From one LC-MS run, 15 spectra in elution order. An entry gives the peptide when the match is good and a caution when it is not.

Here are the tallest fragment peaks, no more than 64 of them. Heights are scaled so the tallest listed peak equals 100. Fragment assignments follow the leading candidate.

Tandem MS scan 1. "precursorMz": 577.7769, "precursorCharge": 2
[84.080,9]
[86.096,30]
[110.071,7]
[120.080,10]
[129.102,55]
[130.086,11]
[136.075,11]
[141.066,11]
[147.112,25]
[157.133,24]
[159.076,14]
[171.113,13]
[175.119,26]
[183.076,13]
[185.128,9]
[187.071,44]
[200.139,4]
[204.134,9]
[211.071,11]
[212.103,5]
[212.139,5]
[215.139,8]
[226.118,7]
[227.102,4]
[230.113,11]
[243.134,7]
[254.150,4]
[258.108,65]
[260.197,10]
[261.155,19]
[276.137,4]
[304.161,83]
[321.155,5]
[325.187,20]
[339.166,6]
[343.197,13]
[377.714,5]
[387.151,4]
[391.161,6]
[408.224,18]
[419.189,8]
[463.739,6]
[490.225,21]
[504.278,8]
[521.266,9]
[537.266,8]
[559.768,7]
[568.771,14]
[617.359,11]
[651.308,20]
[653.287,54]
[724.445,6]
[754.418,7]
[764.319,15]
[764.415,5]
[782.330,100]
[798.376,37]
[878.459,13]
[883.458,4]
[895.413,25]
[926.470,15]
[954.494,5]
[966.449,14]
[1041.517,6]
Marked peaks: none
Top hit: not identified

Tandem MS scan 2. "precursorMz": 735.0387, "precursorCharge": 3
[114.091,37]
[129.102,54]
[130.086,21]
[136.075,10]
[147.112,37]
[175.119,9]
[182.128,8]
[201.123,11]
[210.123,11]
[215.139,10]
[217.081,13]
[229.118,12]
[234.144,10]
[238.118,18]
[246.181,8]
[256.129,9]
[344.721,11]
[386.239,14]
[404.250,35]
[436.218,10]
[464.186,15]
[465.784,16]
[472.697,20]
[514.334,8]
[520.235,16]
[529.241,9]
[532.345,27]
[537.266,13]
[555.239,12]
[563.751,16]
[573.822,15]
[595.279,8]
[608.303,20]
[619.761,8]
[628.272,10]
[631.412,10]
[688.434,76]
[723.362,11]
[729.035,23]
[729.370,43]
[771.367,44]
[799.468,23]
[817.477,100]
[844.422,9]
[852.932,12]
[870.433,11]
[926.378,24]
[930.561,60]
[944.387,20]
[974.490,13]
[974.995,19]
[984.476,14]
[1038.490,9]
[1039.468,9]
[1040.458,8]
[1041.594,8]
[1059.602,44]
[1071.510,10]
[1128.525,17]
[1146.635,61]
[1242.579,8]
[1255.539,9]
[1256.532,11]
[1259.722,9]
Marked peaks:
114.09: a1+
129.10: y1-H2O+
130.09: y1-NH3+
147.11: y1+
201.12: internal LS
217.08: internal SE
238.12: b2-H2O+
246.18: y2+
256.13: b2+
344.72: y7++
386.24: y4-H2O+
404.25: y4+
464.19: b8-NH3++
465.78: y9++
472.70: b8++
514.33: y5-H2O+
520.24: b9-H2O++
529.24: b9++
532.35: y5+
563.75: b10-H2O++
573.82: y11++
595.28: b5-H2O+
628.27: b11-H2O++
631.41: y6+
688.43: y7+
729.04: prec-H2O+++
729.37: prec-H2O+++ isotope
799.47: y8-H2O+
817.48: y8+
844.42: y16-NH3++
852.93: y16++
926.38: b8-H2O+
930.56: y9+
944.39: b8+
974.49: y18++
975.00: y18++ isotope
1039.47: b9-H2O+
1041.59: y10-H2O+
1059.60: y10+
1146.64: y11+
1255.54: b11-H2O+
1256.53: b11-H2O+ isotope
1259.72: y12+
Top hit: [Acetyl]-VNDKNC[Carbamidomethyl]GNLSEIEGVKGTVK
Confidence in the match: strong
Runners-up: none found
Molecular formula: C91H155N27O34S
Share of listed intensity explained: 79%

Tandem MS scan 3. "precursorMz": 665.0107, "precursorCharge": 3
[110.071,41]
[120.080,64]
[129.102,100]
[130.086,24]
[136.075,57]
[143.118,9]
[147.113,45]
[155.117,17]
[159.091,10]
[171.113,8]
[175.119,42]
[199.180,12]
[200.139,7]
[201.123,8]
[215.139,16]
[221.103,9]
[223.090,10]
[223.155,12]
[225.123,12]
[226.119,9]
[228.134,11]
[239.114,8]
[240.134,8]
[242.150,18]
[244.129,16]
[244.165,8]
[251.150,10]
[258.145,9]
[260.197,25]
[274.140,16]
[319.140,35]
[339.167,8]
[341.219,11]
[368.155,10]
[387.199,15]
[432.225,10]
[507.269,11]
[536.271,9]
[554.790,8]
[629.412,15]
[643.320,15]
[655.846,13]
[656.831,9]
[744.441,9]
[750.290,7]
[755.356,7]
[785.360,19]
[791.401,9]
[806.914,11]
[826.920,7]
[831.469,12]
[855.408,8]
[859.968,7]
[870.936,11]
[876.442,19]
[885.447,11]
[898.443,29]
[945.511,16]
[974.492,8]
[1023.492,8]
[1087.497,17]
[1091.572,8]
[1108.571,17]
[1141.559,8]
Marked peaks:
129.10: y1-H2O+
130.09: y1-NH3+
136.08: imm. Y
147.11: y1+
159.09: imm. W
225.12: b2-NH3+
242.15: b2+
554.79: y9++
629.41: y5+
643.32: b5+
744.44: y6+
831.47: y7+
876.44: y14++
885.45: b7+
945.51: y8+
1108.57: y9+
Top hit: [Delta:H(2)C(2)]-SKTWNLEYNSDNRLVK
Confidence in the match: moderate
Runners-up: none found

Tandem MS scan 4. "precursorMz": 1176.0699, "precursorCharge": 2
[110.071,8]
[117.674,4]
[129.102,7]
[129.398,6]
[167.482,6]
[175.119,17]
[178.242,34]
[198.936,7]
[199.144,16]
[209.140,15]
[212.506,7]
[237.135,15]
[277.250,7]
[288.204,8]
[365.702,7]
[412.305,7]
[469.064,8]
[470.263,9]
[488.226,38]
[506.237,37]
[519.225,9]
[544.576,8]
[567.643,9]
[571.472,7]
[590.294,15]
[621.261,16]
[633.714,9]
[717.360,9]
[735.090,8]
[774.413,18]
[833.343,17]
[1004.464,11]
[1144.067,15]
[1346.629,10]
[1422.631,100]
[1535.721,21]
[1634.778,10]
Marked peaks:
175.12: y1+
199.14: b2+
488.23: y3-H2O+
506.24: y3+
590.29: internal PNYSK
621.26: y4+
717.36: b7+
833.34: y6+
1144.07: prec-CH4SO++
1422.63: y11+
1535.72: y12+
1634.78: y13+
Top hit: VVVTNGM[Oxidation]VIPNYSKPDDW[Oxidation]ER
Confidence in the match: weak
Runners-up: none found

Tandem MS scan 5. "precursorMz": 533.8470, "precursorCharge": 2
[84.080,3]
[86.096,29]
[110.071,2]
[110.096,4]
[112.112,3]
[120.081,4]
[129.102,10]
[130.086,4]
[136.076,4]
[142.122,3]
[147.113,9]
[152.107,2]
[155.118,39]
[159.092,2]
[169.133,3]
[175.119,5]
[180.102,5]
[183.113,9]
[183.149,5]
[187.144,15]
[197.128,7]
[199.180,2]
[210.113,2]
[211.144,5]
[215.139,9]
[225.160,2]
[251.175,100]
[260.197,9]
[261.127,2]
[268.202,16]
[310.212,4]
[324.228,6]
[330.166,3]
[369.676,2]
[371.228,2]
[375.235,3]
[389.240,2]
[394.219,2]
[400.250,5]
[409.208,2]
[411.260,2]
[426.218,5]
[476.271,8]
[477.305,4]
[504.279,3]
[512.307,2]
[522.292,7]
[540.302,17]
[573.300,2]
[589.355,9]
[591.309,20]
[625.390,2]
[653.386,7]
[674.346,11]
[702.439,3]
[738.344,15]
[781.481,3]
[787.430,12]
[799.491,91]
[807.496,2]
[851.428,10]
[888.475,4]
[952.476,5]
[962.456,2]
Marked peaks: none
Top hit: unassigned

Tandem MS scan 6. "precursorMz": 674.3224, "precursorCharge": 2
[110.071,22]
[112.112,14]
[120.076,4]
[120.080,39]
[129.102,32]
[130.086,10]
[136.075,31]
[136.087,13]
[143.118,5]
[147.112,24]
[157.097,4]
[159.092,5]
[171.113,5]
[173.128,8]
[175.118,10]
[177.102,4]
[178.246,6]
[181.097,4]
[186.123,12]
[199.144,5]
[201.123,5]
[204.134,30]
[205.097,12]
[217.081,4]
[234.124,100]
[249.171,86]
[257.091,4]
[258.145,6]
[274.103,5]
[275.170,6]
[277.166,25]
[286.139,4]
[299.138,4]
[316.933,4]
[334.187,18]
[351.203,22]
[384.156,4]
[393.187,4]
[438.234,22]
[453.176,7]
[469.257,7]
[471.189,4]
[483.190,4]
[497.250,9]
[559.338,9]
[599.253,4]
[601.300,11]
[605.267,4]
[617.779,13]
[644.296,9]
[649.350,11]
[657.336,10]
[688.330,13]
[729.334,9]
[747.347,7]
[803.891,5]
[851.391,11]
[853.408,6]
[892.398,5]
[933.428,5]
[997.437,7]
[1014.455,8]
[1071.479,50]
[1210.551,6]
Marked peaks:
110.07: imm. H
112.11: a1+
120.08: imm. F
129.10: y1-H2O+
130.09: y1-NH3+
136.08: imm. Y
147.11: y1+
177.10: internal FG-CO
186.12: y2-H2O+
204.13: y2+
205.10: internal FG
249.17: a2+
277.17: b2+
334.19: b3+
351.20: y3+
384.16: internal GYY
438.23: y4+
469.26: a4+
471.19: internal GYYS
497.25: b4+
601.30: y5+
688.33: y6+
729.33: b6-H2O+
747.35: b6+
851.39: y7+
892.40: b7-H2O+
997.44: b8+
1014.46: y8+
1071.48: y9+
Top hit: [Delta:H(2)C(2)]-IHGYYSYSFGK
Confidence in the match: moderate
Runners-up: none found

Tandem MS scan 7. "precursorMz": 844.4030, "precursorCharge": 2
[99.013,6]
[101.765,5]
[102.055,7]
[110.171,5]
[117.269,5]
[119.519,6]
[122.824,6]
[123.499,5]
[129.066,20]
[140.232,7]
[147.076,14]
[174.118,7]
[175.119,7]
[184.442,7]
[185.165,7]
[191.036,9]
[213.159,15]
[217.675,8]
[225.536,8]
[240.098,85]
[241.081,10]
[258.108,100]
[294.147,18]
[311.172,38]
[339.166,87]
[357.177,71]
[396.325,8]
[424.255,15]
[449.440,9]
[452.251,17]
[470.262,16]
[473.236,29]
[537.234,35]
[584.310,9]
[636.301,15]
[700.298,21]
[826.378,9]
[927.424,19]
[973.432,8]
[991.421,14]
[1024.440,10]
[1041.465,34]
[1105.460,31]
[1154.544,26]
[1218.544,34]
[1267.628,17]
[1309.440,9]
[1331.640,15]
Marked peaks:
102.06: a1+
185.17: internal VI-CO
213.16: internal VI
240.10: b2-H2O+
241.08: b2-NH3+
258.11: b2+
294.15: y2+
339.17: b3-H2O+
357.18: b3+
452.25: b4-H2O+
470.26: b4+
473.24: y5-CH4SO+
537.23: y5+
636.30: y6-CH4SO+
700.30: y6+
826.38: y7-CH4SO+
927.42: y8-CH4SO+
991.42: y8+
1041.47: y9-CH4SO+
1105.46: y9+
1154.54: y10-CH4SO+
1218.54: y10+
1267.63: y11-CH4SO+
1331.64: y11+
Top hit: EQVIINTW[Trp->Kynurenin]YGGEM[Oxidation]K
Confidence in the match: strong
Runners-up: none found
Molecular formula: C74H114N18O25S
Share of listed intensity explained: 76%

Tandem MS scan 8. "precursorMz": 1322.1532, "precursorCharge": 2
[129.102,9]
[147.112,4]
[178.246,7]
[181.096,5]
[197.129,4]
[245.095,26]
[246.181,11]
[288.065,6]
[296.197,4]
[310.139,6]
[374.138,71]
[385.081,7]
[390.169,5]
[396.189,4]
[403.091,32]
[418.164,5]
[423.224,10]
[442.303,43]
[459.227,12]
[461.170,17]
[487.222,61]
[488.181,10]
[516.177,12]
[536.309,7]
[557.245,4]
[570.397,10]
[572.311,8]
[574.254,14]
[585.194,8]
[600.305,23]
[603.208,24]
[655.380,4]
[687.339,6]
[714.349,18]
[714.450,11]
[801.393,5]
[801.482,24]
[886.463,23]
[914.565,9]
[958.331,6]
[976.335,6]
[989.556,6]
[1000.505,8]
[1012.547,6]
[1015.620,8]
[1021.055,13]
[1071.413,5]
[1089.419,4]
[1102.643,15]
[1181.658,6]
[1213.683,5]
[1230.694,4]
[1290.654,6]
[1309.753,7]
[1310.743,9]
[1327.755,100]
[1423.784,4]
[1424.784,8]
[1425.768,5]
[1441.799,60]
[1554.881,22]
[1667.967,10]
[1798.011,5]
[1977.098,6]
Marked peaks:
129.10: y1-H2O+
147.11: y1+
197.13: internal PV
245.10: internal PM[Oxidation]
246.18: y2+
288.07: b3+
296.20: internal PVV
374.14: internal PM[Oxidation]E
385.08: b4-H2O+
390.17: internal M[Oxidation]EL
403.09: b4+
442.30: y4+
461.17: internal SPM[Oxidation]E
487.22: internal PM[Oxidation]EL
488.18: a5+
516.18: b5+
570.40: y5+
585.19: b6-H2O+
600.31: internal PM[Oxidation]ELI
603.21: b6+
655.38: y13-H2O++
714.35: internal PM[Oxidation]ELIN
714.45: y7+
801.48: y8+
914.57: y9+
958.33: b9-H2O+
976.34: b9+
1012.55: y19-NH3++
1015.62: y10+
1021.06: y19++
1071.41: b10-H2O+
1089.42: b10+
1102.64: y11+
1213.68: y12-NH3+
1230.69: y12+
1309.75: y13-H2O+
1310.74: y13-NH3+
1327.76: y13+
1423.78: y14-H2O+
1424.78: y14-NH3+
1441.80: y14+
1554.88: y15+
1667.97: y16+
1977.10: y19-CH4SO+
Top hit: C[Pyro-carbamidomethyl]GSDLSPM[Oxidation]ELINPQSTISGSKPVVK
Confidence in the match: moderate
Runners-up: none found

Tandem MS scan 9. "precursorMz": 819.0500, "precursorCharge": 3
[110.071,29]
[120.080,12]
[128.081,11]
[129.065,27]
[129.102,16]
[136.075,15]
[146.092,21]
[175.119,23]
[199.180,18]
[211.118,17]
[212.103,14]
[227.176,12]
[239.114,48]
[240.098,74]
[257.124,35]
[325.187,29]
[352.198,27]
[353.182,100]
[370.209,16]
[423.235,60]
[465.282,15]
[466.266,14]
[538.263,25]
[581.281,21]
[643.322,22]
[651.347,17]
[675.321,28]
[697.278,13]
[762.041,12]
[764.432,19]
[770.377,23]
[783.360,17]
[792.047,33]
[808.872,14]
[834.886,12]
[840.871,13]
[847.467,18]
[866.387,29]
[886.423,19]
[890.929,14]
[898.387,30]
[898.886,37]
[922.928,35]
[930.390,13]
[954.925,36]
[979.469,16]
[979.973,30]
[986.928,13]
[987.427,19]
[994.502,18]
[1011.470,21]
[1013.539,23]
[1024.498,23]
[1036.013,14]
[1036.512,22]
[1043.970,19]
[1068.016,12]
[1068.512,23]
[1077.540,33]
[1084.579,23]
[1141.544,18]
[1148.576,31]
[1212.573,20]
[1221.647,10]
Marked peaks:
110.07: imm. H
120.08: imm. F
175.12: y1+
239.11: b2-H2O+
240.10: b2-NH3+
257.12: b2+
352.20: b3-H2O+
353.18: b3-NH3+
370.21: b3+
423.24: y3+
465.28: b4-H2O+
466.27: b4-NH3+
538.26: y4+
581.28: b10-H2O++
651.35: y5+
764.43: y6+
898.39: y15-CH4SO++
898.89: y15-CH4SO++ isotope
930.39: y15++
954.93: y16-CH4SO++
986.93: y16++
987.43: y16++ isotope
1024.50: b9-H2O+
1141.54: y9-CH4SO+
1212.57: y10-CH4SO+
Top hit: QQLLLDDSEHAM[Oxidation]M[Dioxidation]MLLDFTR
Confidence in the match: very weak
Runners-up: QQLLLDDSEHAMM[Dioxidation]M[Oxidation]LLDFTR, very weak; QQLLLDDSEHAM[Oxidation]MM[Dioxidation]LLDFTR, very weak

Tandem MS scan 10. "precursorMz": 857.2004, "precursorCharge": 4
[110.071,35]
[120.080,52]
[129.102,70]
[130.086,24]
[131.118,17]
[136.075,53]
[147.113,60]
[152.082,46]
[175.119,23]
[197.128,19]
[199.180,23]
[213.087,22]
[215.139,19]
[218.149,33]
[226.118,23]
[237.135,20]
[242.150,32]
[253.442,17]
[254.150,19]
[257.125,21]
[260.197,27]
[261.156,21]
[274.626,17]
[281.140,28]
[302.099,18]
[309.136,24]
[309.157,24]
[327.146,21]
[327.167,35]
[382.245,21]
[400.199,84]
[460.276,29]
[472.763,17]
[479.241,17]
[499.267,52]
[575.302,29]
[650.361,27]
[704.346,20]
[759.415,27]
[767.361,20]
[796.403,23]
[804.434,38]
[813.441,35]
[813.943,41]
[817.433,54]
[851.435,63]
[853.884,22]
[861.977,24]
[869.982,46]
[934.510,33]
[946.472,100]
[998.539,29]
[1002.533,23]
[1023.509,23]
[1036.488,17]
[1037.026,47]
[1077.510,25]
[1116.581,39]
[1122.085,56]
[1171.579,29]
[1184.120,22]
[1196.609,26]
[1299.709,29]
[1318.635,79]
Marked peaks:
110.07: imm. H
120.08: imm. F
129.10: y1-H2O+
130.09: y1-NH3+
136.08: imm. Y
147.11: y1+
197.13: internal PV
215.14: internal TL
226.12: internal PQ
237.14: internal HV
242.15: internal LQ
257.13: internal QQ
260.20: y2+
302.10: internal EDG
309.16: internal TPQ-H2O
327.17: internal TPQ
400.20: b3+
460.28: y4+
499.27: b4+
575.30: y5+
650.36: b11++
704.35: y6+
759.42: b6+
804.43: b14-H2O++
813.44: b14++
813.94: b14++ isotope
817.43: y7+
869.98: b15++
946.47: y8+
1002.53: b8+
1116.58: y10+
1184.12: b21++
1299.71: b11+
1318.64: y12+
Top hit: VYHVFLDKPVTPQTLQQISDGIELEDGE[Methyl]IK
Confidence in the match: strong
Runners-up: none found
Molecular formula: C155H245N37O50
Share of listed intensity explained: 62%

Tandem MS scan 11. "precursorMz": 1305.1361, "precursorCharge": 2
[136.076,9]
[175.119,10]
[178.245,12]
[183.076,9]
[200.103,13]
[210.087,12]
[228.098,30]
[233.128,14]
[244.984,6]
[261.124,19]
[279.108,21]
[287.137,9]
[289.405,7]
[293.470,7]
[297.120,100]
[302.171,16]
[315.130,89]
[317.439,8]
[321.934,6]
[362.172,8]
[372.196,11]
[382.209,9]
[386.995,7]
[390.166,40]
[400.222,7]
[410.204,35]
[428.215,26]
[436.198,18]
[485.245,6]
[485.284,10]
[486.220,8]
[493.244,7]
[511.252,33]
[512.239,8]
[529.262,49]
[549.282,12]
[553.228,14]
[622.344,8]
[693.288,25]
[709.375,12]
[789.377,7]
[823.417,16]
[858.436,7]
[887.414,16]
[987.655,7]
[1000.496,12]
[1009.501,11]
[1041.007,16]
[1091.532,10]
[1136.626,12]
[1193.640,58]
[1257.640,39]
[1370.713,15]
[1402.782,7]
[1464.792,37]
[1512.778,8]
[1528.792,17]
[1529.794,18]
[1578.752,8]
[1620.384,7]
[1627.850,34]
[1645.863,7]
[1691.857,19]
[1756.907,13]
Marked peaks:
136.08: imm. Y
175.12: y1+
200.10: a2+
210.09: b2-H2O+
228.10: b2+
233.13: internal PY-CO
261.12: internal PY
287.14: a3+
297.12: b3-H2O+
302.17: internal SLT
315.13: b3+
362.17: internal TPY
372.20: y3-CH4SO+
390.17: internal PYE
400.22: a4+
410.20: b4-H2O+
428.22: b4+
436.20: y3+
485.28: y4-CH4SO+
511.25: b5-H2O+
512.24: b5-NH3+
529.26: b5+
549.28: y4+
553.23: internal PYEY
622.34: y5-CH4SO+
709.38: y6-CH4SO+
789.38: b7+
823.42: y7-CH4SO+
887.41: y7+
1000.50: y8+
1041.01: y18++
1091.53: y19++
1193.64: y11-CH4SO+
1257.64: y11+
1370.71: y12+
1464.79: y14-CH4SO+
1528.79: y14+
1529.79: y14+ isotope
1627.85: y15-CH4SO+
1691.86: y15+
1756.91: y16-CH4SO+
Top hit: [Delta:H(2)C(2)]-NSSLTPYEYGTIGSLLNSHLM[Oxidation]NR
Confidence in the match: strong
Runners-up: none found
Share of listed intensity explained: 82%

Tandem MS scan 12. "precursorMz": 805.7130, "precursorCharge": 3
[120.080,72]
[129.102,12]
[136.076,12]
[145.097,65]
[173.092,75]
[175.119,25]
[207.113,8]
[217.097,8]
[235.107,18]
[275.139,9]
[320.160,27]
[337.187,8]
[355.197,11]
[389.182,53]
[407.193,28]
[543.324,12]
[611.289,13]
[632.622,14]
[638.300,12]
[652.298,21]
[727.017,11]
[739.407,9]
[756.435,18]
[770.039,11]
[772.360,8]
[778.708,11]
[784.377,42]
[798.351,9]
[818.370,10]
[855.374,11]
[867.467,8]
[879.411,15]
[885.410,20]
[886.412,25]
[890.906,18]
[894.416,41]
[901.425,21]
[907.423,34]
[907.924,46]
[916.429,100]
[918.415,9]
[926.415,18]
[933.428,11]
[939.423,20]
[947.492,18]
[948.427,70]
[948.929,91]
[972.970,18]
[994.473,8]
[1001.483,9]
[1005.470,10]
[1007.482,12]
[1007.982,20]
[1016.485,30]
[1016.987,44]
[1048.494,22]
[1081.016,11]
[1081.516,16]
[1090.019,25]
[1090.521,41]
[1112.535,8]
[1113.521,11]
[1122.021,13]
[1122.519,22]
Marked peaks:
120.08: imm. F
136.08: imm. Y
145.10: a2+
173.09: b2+
175.12: y1+
320.16: b3+
389.18: b4-H2O+
407.19: b4+
543.32: y5-CH4SO+
756.44: y7-CH4SO+
784.38: prec-CH4SO+++
916.43: y16-CH4SO++
939.42: y16-H2O++
948.43: y16++
948.93: y16++ isotope
1016.49: y18-CH4SO++
1016.99: y18-CH4SO++ isotope
1048.49: y18++
1090.02: y19-CH4SO++
1090.52: y19-CH4SO++ isotope
1112.54: y9+
1122.02: y19++
1122.52: y19++ isotope
Top hit: TAFSIPVGISYEYENVM[Oxidation]LTAR + a calcium ion in place of two protons (+37.947 Da) (site open)
Confidence in the match: weak
Runners-up: none found

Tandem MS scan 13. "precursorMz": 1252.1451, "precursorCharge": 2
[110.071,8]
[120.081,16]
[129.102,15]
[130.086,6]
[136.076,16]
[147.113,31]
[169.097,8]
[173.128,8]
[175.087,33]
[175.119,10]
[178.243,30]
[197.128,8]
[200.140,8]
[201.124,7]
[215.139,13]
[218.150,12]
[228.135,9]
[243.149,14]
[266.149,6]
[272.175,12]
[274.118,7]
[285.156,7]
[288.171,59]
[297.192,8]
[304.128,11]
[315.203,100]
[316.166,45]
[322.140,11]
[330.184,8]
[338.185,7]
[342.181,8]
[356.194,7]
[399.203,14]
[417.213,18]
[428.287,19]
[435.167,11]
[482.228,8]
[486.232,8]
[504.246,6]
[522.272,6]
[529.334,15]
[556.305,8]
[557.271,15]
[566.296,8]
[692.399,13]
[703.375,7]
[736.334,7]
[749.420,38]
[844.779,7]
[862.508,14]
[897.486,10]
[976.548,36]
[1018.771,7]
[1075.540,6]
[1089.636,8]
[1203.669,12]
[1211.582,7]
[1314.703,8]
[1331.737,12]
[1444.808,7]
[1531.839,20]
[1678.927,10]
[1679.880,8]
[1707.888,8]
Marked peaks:
120.08: imm. F
129.10: y1-H2O+
130.09: y1-NH3+
136.08: imm. Y
147.11: y1+
169.10: internal PA
175.09: a1+
197.13: internal LT-H2O
200.14: y2-H2O+
201.12: y2-NH3+
215.14: internal LT
218.15: y2+
228.14: internal NI
285.16: internal NLG
288.17: a2+
297.19: y3-H2O+
304.13: internal ASY-H2O
315.20: y3+
316.17: b2+
322.14: internal ASY
356.19: internal LQN
399.20: b3-H2O+
417.21: b3+
428.29: y4+
486.23: b4-H2O+
504.25: b4+
529.33: y5+
557.27: b5-H2O+
692.40: y6+
749.42: y7+
862.51: y8+
976.55: y9+
1089.64: y10+
1203.67: y11+
1314.70: y12-NH3+
1331.74: y12+
1444.81: y13+
1531.84: y14+
1678.93: y15+
Top hit: W[Oxidation]LTSASYFSLQNINLGYTLPAK
Confidence in the match: moderate
Runners-up: none found

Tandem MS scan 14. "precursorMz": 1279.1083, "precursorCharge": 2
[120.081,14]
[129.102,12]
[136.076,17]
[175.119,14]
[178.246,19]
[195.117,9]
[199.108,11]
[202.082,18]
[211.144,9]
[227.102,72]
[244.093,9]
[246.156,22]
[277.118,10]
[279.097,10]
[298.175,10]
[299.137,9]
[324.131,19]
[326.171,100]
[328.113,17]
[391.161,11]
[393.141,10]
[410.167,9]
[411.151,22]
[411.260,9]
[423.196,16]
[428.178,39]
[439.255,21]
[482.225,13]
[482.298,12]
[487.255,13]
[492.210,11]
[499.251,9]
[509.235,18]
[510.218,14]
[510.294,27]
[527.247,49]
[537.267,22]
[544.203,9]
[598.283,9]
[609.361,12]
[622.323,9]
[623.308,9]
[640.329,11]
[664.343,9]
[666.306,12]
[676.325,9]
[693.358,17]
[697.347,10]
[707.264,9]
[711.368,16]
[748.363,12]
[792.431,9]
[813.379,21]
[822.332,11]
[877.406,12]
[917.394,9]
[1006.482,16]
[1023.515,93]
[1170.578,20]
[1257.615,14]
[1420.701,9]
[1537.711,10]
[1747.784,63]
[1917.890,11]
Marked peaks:
120.08: imm. F
129.10: y1-H2O+
136.08: imm. Y
199.11: internal PT[Formyl]-CO
202.08: b2+
211.14: internal PL
227.10: internal PT[Formyl]
244.09: internal EN
277.12: internal FE
279.10: internal DY
299.14: b3+
326.17: internal PT[Formyl]V
328.11: internal PDD
391.16: internal FEN
410.17: b4-H2O+
411.15: b4-NH3+
428.18: b4+
439.26: internal PT[Formyl]VI
487.26: internal PLFE
499.25: a5+
509.24: b5-H2O+
510.22: b5-NH3+
510.29: internal PT[Formyl]VIA
527.25: b5+
537.27: y4+
609.36: internal PT[Formyl]VIAV
622.32: b6-H2O+
623.31: b6-NH3+
640.33: b6+
666.31: y5+
693.36: b7-H2O+
711.37: b7+
748.36: internal PLFENF
792.43: b8-H2O+
813.38: y6+
1006.48: y8-NH3+
1023.52: y8+
1170.58: y9+
1257.62: y10+
1747.78: y14+
1917.89: y16+
Top hit: SNPT[Formyl]VIAVPDDYSFPLFENFEK
Confidence in the match: strong
Runners-up: none found
Molecular formula: C119H169N25O38
Share of listed intensity explained: 77%

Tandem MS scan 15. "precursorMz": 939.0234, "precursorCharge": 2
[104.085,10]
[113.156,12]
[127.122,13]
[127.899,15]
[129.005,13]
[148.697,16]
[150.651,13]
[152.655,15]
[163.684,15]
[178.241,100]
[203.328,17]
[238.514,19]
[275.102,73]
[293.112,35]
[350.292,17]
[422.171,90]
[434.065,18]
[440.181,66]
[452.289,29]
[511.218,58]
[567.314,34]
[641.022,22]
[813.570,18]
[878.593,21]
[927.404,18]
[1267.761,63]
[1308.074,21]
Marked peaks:
275.10: b2-H2O+
293.11: b2+
422.17: b3-H2O+
440.18: b3+
452.29: internal PLLQ
511.22: b4+
567.31: internal PLLQD
1267.76: y11+
Top hit: [Acetyl]-YSFAVPLLQDLVTIQK
Confidence in the match: weak
Runners-up: none found

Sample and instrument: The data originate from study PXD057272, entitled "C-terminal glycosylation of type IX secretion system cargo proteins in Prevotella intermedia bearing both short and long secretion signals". The specimen is from Prevotella intermedia ATCC 25611 = DSM 20706. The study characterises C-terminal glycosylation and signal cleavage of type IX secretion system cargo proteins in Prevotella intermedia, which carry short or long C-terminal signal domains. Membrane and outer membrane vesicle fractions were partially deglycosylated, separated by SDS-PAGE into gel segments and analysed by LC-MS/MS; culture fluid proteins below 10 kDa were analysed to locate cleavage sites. Sample conditions: strain: ATCC 25611; medium: brain-heart infusion and tryptic soy broth with hemin, vitamin K and cysteine; time: 24 h growth. Proteolysis was carried out with trypsin. Spectra were acquired on Orbitrap Fusion Lumos.